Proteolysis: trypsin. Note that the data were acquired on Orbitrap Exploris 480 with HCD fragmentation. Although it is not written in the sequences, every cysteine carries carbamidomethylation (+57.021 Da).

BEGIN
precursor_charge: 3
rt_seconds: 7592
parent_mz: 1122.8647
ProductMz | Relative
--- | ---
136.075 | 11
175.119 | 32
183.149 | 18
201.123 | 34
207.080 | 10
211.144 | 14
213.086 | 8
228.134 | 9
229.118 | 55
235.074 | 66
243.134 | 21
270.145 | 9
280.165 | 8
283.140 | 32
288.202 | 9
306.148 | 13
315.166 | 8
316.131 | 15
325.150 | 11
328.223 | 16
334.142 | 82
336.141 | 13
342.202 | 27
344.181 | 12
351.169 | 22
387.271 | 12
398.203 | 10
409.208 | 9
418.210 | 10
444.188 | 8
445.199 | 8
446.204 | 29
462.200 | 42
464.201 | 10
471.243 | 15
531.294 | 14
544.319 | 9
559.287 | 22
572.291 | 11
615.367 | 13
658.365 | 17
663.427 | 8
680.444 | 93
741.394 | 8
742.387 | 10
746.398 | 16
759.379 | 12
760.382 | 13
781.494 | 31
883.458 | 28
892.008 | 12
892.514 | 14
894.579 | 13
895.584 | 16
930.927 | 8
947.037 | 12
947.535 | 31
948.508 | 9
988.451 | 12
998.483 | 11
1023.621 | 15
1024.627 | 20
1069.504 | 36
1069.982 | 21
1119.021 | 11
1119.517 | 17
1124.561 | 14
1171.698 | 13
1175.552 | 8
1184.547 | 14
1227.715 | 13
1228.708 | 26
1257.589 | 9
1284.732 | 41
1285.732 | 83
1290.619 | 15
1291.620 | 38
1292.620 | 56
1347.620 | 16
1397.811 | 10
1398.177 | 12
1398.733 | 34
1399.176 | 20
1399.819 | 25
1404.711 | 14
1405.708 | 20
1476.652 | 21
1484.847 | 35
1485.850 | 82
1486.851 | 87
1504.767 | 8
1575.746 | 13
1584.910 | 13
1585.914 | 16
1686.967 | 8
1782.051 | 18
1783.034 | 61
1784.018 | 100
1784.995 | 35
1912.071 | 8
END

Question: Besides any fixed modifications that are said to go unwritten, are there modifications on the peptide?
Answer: No, none to report.

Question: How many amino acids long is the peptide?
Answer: 29 amino acid residues.

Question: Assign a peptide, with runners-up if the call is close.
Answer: DLLETPGQYLVYNGDLVEYDADHMAQLQR (confidence 99%)

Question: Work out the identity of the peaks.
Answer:
175.119  y1+
544.319  y4+
615.367  y5+
746.398  y6+
883.458  y7+
998.483  y8+
1069.504  y9+
1184.547  y10+
1347.620  y11+
1476.652  y12+
1575.746  y13+
930.927  y16++
1119.021  y19++
1175.552  y20++
1398.177  y24++
229.118  b2+
342.202  b3+
471.243  b4+
572.291  b5+
201.123  a2+
136.075  Imm-Y
1119.517  y19++ isotope
Likely co-fragmented peptide: M(ox)SVQPTVSLGGFEITPPVVLR, 2+, precursor 1122.10. Ions: b2+ 235.074, y2+ 288.202, b3+ 334.142, y3+ 387.271, b4+ 462.200, y6+ 680.444, y7+ 781.494, y8+ 894.579, y9+ 1023.621, y11+ 1227.715, y12+ 1284.732, y13+ 1397.811, y14+ 1484.847